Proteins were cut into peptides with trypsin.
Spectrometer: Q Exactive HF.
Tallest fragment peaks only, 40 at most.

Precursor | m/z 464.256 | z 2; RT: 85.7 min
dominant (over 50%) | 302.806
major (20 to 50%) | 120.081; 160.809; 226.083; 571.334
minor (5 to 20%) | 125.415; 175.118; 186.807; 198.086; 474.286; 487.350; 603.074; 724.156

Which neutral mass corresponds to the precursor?
M = (m/z − 1.00728) × 2 = 926.497 Da.

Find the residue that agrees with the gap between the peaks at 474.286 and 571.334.
For a gap of 97.048, the match is proline (P), with residue mass 97.053.

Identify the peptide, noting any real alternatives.
QDIPWLR, probability 98%

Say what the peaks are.
  175.12 y1
  226.08 b2-18
  474.29 y3
  571.33 y4